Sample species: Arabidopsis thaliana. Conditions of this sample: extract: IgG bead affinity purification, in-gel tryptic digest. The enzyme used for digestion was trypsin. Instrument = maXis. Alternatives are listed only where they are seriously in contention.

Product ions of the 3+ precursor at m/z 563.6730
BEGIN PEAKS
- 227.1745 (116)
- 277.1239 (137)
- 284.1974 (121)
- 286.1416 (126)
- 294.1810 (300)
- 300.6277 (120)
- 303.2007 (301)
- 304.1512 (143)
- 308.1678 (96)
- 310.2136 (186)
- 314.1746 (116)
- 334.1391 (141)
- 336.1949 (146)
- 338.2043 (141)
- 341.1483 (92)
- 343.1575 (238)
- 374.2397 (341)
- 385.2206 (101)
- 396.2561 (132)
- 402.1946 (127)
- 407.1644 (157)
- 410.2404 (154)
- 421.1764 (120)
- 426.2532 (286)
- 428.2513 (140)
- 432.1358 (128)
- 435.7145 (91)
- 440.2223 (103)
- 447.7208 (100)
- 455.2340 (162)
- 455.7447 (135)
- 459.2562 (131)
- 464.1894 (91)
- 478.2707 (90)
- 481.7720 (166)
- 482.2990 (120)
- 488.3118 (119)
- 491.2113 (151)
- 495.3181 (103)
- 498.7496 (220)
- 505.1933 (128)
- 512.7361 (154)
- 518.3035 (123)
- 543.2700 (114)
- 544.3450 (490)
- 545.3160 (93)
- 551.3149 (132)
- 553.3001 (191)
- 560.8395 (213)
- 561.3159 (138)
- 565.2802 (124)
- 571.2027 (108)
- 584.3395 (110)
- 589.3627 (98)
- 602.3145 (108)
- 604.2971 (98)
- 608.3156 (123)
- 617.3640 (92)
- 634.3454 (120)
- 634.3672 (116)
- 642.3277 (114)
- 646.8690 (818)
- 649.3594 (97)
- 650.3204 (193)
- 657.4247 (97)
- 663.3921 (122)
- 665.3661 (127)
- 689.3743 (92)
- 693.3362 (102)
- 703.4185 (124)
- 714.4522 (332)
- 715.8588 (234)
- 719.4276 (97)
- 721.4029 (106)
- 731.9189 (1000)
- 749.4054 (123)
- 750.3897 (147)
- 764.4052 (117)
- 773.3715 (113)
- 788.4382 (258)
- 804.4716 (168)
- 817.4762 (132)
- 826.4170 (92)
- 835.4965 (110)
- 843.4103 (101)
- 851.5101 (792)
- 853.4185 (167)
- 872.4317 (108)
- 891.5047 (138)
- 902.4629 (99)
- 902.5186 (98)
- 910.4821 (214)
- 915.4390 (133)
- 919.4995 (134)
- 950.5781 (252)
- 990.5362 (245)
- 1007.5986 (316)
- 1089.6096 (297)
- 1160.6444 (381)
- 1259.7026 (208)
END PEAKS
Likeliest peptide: ILGLGDLGVHGIGIAVGK (confidence 99%)
Modified residues: none | Calculated monoisotopic mass: 1687.9985 Da | Precursor mass error: -0.8 ppm | Share of listed intensity explained: 34% | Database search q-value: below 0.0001 | From protein: NAD-dependent malic enzyme 1, mitochondrial (NAD-ME1, Q9SIU0) | Residues: 197-214 | Measured neutral mass: 1687.997 Da
Interpreted peaks: 303.2007 is y3; 374.2397 is y4; 544.3450 is y6; 657.4247 is y7; 714.4522 is y8; 851.5101 is y9; 426.2532 is y9^2; 950.5781 is y10; 1007.5986 is y11; 560.8395 is y12^2; 646.8690 is y14^2; 703.4185 is y15^2; 731.9189 is y16^2; 227.1745 is b2; 284.1974 is b3; 551.3149 is b6-18; 286.1416 is int. LGD